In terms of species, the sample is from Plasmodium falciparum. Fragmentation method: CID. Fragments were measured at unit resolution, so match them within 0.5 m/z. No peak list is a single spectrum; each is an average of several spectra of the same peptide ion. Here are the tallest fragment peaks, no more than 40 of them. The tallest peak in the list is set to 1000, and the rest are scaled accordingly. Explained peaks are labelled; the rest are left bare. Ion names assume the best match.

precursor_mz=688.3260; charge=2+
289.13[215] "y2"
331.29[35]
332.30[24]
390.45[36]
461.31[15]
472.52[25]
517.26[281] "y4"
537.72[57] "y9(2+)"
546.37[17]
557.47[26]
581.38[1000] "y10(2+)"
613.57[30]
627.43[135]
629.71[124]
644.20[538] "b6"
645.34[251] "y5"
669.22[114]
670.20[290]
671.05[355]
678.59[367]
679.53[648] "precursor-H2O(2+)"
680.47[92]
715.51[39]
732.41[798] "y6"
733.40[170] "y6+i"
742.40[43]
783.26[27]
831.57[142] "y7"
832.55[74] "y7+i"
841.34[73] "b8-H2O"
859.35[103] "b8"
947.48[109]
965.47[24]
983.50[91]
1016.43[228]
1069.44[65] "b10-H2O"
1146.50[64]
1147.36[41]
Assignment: DVSQDVSQDINR
Reliability: almost certain
Elemental formula: C54H90N18O24
Share of listed intensity explained: 65%
Residues whose order the peaks leave open: D1-V2, Q4-D5, D9-I10, N11-R12